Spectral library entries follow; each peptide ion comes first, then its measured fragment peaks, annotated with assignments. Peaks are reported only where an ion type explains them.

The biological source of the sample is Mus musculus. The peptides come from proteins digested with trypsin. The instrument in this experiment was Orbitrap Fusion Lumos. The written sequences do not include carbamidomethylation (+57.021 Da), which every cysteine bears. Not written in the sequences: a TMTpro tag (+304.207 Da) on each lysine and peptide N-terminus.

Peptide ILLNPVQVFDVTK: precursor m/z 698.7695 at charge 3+
101.071[7.53] <imm(Q)>
120.081[8.39] <imm(F)>
169.134[17.14] <internal PV-CO>
183.114[3.61] <internal VT-H2O>
197.129[7.19] <internal PV>
200.140[5.65] <internal LN-CO>
201.123[1.20] <internal VT>
228.135[7.79] <internal LN>
235.109[1.16] <internal FD-CO>
263.104[4.43] <internal FD>
305.216[5.82] <tag ion>
325.189[13.98] <internal LNP>
341.219[1.84] <internal LLN>
362.173[1.96] <internal VFD>
390.304[4.38] <a1+>
418.300[20.07] <b1+>
424.256[1.23] <internal LNPV>
451.322[17.94] <y1+>
531.385[27.83] <b2+>
552.370[32.35] <y2+>
616.479[1.61] <a3+>
644.469[34.25] <b3+>
651.438[11.86] <y3+>
730.522[6.57] <a4+>
758.513[100.00] <b4+>
766.466[12.15] <y4+>
855.572[3.03] <b5+>
913.535[9.28] <y5+>
954.632[6.56] <b6+>
1012.607[3.02] <y6+>
1140.663[2.05] <y7+>
Match confidence: 99%

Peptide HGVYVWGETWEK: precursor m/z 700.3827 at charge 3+
102.056[9.80] <imm(E)>
110.072[22.20] <imm(H)>
136.076[67.04] <imm(Y)>
159.092[100.00] <imm(W)>
187.070[4.94] <internal GE>
221.642[15.24] <b1++>
244.110[7.77] <internal WG>
250.152[43.94] <b2++>
260.141[13.33] <internal TW-CO>
288.135[5.37] <internal TW>
299.686[56.68] <b3++>
305.216[18.03] <tag ion>
373.149[5.86] <internal WGE>
381.219[61.06] <b4++>
414.281[7.76] <a1+>
430.751[8.09] <b5++>
442.273[29.38] <b1+>
451.321[64.58] <y1+>
499.296[47.50] <b2+>
552.304[17.41] <b7++>
562.356[9.14] <y2-H2O+>
570.373[23.49] <a3+>
580.365[68.41] <y2+>
598.365[92.10] <b3+>
733.432[11.09] <a4+>
761.430[74.00] <b4+>
766.448[31.61] <y3+>
832.506[14.22] <a5+>
860.497[36.49] <b5+>
867.497[14.93] <y4+>
Match confidence: 99%

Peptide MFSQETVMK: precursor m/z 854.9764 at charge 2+
120.082[23.82] <imm(F)>
305.217[70.40] <tag ion>
408.263[22.89] <a1+>
436.256[51.53] <b1+>
451.322[100.00] <y1+>
582.362[33.77] <y2+>
583.335[24.48] <b2+>
670.362[11.95] <b3+>
681.437[9.21] <y3+>
782.477[10.93] <y4+>
798.422[11.45] <b4+>
911.519[10.21] <y5+>
927.462[20.63] <b5+>
1028.520[19.52] <b6+>
1110.560[11.13] <b7-NH3+>
1127.575[9.80] <b7+>
Match confidence: 90%